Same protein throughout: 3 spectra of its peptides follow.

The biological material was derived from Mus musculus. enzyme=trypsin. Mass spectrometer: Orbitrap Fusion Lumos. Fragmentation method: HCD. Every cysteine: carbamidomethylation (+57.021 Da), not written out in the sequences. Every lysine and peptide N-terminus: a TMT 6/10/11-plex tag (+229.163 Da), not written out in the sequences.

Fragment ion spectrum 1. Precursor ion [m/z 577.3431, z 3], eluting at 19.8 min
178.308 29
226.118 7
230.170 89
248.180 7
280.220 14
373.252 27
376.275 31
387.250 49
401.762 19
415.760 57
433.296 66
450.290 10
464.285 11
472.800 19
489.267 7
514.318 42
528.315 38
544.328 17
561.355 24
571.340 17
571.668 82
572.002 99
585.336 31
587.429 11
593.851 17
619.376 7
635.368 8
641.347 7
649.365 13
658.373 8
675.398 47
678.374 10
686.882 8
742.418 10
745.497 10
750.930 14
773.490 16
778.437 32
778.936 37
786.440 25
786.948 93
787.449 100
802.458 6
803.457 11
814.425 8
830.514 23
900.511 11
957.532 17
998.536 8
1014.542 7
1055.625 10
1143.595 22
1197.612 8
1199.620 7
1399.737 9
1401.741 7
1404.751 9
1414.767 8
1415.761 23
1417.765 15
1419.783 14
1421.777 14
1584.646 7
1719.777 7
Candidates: {"KGEGPQNQGK": 0.99}
Peak assignments:
226.118 PQ internal
230.170 whole tag
376.275 y1
387.250 b3 2+
415.760 b4 2+
433.296 y2
464.285 b5 2+
528.315 b6 2+
544.328 y3-NH3
561.355 y3
571.340 parent-H2O 3+
571.668 parent-NH3 3+
572.002 parent-NH3 3+ iso1
585.336 b7 2+
587.429 b1
649.365 b8 2+
658.373 y4-NH3
675.398 y4
745.497 a3
773.490 b3
803.457 y5
830.514 b4
900.511 y6
957.532 y7
1055.625 b6
1143.595 y9

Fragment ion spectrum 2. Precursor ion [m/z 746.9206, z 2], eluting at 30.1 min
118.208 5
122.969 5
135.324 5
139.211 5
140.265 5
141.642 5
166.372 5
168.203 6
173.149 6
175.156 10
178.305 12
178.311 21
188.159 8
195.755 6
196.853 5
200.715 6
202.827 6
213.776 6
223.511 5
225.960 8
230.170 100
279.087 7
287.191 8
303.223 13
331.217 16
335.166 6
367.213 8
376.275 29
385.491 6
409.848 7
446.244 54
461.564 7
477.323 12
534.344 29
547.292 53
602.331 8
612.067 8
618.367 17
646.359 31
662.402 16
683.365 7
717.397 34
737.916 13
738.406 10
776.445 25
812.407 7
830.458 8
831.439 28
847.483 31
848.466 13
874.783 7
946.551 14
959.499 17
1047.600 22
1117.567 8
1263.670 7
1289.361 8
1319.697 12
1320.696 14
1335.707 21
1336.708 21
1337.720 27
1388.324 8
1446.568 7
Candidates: {"TDTVANQGTK": 0.99}
Peak assignments:
230.170 whole tag
303.223 a1
331.217 b1
376.275 y1
446.244 b2
477.323 y2
534.344 y3
547.292 b3
618.367 a4
646.359 b4
662.402 y4
717.397 b5
737.916 parent-H2O 2+
738.406 parent-NH3 2+
776.445 y5
830.458 y6-NH3
831.439 b6
847.483 y6
946.551 y7
959.499 b7
1047.600 y8
1117.567 b9

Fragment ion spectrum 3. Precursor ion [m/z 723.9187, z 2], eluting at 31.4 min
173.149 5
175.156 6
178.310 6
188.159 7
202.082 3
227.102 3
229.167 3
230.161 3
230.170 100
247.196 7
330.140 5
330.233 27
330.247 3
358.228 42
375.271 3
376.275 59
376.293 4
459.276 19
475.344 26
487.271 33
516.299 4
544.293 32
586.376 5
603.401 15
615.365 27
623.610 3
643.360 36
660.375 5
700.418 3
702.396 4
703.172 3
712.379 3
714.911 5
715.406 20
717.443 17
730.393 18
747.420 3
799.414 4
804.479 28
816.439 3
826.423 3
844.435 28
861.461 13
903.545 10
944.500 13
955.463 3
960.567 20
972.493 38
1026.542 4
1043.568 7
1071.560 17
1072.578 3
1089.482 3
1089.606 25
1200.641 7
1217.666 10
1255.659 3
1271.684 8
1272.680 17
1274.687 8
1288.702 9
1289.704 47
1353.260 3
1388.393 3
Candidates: {"QEGVSNQVK": 0.99}
Peak assignments:
202.082 SN internal
230.170 whole tag
330.140 SNQ internal
330.233 a1
358.228 b1
376.275 y1
459.276 a2
475.344 y2
487.271 b2
516.299 a3
544.293 b3
586.376 y3-NH3
603.401 y3
615.365 a4
643.360 b4
700.418 y4-NH3
702.396 a5
712.379 b5-H2O
714.911 parent-H2O 2+
715.406 parent-NH3 2+
717.443 y4
730.393 b5
804.479 y5
816.439 a6
826.423 b6-H2O
844.435 b6
903.545 y6
944.500 a7
955.463 b7-NH3
960.567 y7
972.493 b7
1043.568 a8
1071.560 b8
1072.578 y8-NH3
1089.606 y8

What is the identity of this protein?
Ribosome-binding protein 1 (Rrbp1, Q99PL5).